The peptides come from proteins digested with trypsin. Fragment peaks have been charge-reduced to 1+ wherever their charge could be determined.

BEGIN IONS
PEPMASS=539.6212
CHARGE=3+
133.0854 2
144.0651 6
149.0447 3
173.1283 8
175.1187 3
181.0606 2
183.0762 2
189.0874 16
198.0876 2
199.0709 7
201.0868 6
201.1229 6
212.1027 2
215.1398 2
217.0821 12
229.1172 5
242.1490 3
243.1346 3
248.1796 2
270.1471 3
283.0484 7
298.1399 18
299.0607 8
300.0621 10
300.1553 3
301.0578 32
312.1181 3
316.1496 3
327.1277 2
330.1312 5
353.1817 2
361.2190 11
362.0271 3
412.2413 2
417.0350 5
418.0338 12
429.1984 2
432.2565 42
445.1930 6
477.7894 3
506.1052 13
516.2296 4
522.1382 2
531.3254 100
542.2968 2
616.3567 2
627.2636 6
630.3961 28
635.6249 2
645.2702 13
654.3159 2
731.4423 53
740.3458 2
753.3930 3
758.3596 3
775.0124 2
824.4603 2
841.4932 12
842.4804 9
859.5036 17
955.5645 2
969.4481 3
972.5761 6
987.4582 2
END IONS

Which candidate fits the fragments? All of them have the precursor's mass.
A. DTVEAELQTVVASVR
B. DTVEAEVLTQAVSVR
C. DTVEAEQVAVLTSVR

Candidate A, DTVEAELQTVVASVR. Ion matches (b and y): 15 for A, 9 for B and 8 for C.

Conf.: 99%
Fragment ions: {"531.3254": "y5", "731.4423": "y7", "432.2565": "y4", "630.3961": "y6", "298.1399": "b3-H2O", "859.5036": "y8", "189.0874": "a2", "645.2702": "b6", "217.0821": "b2", "841.4932": "y8-H2O", "361.2190": "y3", "842.4804": "y8-NH3", "173.1283": "internal TV-CO", "199.0709": "b2-H2O", "201.1229": "internal TV", "627.2636": "b6-H2O", "445.1930": "b4", "972.5761": "y9", "201.0868": "internal EA", "229.1172": "internal VE", "330.1312": "internal EAE", "516.2296": "b5", "969.4481": "b9-H2O", "300.1553": "internal VEA", "175.1187": "y1", "758.3596": "b7", "242.1490": "internal LQ", "316.1496": "b3", "477.7894": "y9-H2O++", "243.1346": "internal EL", "312.1181": "internal EAE-H2O", "429.1984": "internal VEAE", "740.3458": "b7-H2O", "955.5645": "y9-NH3", "215.1398": "internal EL-CO", "183.0762": "internal EA-H2O", "987.4582": "b9"}